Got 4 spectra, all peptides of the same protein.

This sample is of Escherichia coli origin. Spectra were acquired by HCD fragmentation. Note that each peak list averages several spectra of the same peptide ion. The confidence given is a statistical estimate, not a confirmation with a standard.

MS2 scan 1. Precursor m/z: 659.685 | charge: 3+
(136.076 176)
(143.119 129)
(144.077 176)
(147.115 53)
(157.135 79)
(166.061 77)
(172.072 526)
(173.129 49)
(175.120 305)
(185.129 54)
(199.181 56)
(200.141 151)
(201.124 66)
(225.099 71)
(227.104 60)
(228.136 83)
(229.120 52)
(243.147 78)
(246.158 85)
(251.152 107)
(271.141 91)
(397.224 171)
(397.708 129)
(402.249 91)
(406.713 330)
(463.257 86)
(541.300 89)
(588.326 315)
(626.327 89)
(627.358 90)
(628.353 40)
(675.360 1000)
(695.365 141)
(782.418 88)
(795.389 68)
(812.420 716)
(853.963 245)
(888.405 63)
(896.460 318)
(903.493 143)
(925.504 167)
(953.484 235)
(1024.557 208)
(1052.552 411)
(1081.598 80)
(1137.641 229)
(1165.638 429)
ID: [Carbamidomethyl]-GGVSLRPGDGVIHSWLNR (very high)
Explained peaks: [(144.077, "a2"), (172.072, "b2"), (173.129, "int. SL-CO"), (175.120, "y1"), (200.141, "int. LN-CO"), (201.124, "int. SL"), (225.099, "int. HS"), (228.136, "int. LN"), (243.147, "a3"), (251.152, "int. IH"), (271.141, "b3"), (397.708, "y6-H2O^2"), (402.249, "y3"), (406.713, "y6^2"), (463.257, "y7^2"), (541.300, "y9^2"), (588.326, "y4"), (627.358, "b6"), (628.353, "b6 13C"), (675.360, "y5"), (695.365, "b14^2"), (795.389, "y6-NH3"), (812.420, "y6"), (853.963, "y15^2"), (896.460, "b9"), (903.493, "y16^2"), (925.504, "y7"), (953.484, "b10"), (1024.557, "a11"), (1052.552, "b11"), (1081.598, "y9"), (1137.641, "a12"), (1165.638, "b12")]

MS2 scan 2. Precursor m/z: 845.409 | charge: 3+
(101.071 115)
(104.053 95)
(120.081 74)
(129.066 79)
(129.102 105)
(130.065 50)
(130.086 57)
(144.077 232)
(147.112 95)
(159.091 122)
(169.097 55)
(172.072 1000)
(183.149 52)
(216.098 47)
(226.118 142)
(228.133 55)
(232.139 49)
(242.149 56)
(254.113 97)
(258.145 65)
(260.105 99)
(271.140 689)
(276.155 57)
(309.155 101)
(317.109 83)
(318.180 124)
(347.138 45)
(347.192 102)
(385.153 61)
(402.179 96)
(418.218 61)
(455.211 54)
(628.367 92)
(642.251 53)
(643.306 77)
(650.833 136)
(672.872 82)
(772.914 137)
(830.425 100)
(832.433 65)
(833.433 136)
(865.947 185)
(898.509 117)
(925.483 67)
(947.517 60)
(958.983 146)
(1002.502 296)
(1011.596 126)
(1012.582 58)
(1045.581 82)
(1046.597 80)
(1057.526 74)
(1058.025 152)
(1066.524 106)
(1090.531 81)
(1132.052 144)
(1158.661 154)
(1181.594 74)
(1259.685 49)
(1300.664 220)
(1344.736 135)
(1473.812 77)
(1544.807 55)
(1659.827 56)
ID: QVM[Carboxy]QSWADAEWFLNRPALAEK (very high)
Explained peaks: [(101.071, "a1"), (104.053, "imm. M"), (120.081, "imm. F"), (129.102, "y1-H2O"), (130.086, "y1-NH3"), (147.112, "y1"), (159.091, "imm. W"), (228.133, "b2"), (258.145, "y2-H2O"), (276.155, "y2"), (347.192, "y3"), (385.153, "b3-H2O"), (402.179, "int. QSW"), (628.367, "y6"), (672.872, "y11^2"), (772.914, "y13^2"), (830.425, "y14^2"), (865.947, "y15^2"), (898.509, "y8"), (958.983, "y16^2"), (1002.502, "y17^2"), (1011.596, "y9"), (1012.582, "y9 13C"), (1057.526, "y18-H2O^2"), (1058.025, "y18-NH3^2"), (1066.524, "y18^2"), (1158.661, "y10"), (1344.736, "y11"), (1544.807, "y13"), (1659.827, "y14")]

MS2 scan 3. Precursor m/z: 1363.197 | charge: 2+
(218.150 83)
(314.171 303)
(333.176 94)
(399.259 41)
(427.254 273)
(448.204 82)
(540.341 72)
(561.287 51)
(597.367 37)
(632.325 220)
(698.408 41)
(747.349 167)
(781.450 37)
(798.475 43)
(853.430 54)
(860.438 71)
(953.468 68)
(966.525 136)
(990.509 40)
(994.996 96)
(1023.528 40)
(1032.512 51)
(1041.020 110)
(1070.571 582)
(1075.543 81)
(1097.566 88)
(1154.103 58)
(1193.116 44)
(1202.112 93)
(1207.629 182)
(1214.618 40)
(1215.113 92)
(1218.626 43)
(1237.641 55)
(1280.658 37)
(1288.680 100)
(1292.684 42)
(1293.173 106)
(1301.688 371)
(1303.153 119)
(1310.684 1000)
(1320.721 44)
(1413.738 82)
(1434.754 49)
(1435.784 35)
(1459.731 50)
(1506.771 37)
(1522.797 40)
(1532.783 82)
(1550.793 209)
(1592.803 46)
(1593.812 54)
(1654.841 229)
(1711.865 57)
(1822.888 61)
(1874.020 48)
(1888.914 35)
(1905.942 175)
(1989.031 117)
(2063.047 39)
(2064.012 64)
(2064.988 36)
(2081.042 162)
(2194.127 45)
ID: AIELLGTMQGGY[Carbamidomethyl]NIHPLIDALDDAK (very high)
Explained peaks: [(218.150, "y2"), (314.171, "b3"), (333.176, "y3"), (399.259, "a4"), (427.254, "b4"), (448.204, "y4"), (540.341, "b5"), (561.287, "y5"), (632.325, "y6"), (698.408, "b7"), (747.349, "y7"), (860.438, "y8"), (1070.571, "y10"), (1207.629, "y11"), (1320.721, "y12"), (1434.754, "y13"), (1654.841, "y14"), (1711.865, "y15")]

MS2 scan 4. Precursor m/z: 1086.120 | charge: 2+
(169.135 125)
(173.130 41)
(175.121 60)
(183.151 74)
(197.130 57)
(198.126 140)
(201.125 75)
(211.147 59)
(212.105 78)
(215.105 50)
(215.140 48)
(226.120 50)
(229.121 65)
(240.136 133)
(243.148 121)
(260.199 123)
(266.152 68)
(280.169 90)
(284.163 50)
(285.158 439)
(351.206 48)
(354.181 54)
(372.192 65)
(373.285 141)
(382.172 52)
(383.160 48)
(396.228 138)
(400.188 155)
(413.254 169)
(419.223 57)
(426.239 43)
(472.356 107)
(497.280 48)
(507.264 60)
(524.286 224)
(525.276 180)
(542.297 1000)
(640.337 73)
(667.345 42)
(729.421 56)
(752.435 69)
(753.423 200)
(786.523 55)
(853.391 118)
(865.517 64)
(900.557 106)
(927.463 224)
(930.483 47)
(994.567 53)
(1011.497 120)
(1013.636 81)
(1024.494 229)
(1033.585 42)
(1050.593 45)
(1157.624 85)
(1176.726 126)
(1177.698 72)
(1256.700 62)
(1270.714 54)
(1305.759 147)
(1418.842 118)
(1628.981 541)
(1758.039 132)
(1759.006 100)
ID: LNK[Carboxymethyl]EPIIEYLNSNIVLLK (very high)
Explained peaks: [(260.199, "y2"), (373.285, "y3"), (396.228, "b3-H2O"), (472.356, "y4"), (525.276, "b4-H2O"), (640.337, "b5"), (729.421, "int. PIIEYL"), (753.423, "b6"), (786.523, "y7"), (900.557, "y8"), (1013.636, "y9"), (1305.759, "y11"), (1418.842, "y12"), (1628.981, "y14"), (1758.039, "y15")]

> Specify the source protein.
Aconitate hydratase B (acnB, P36683).

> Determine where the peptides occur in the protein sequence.
AIELLGTMQGGYNIHPLIDALDDAK (86-110), QVMQSWADAEWFLNRPALAEK (145-165), GGVSLRPGDGVIHSWLNR (468-485), LNKEPIIEYLNSNIVLLK (611-628).

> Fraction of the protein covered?
In residues: 82 of 865, or 9%.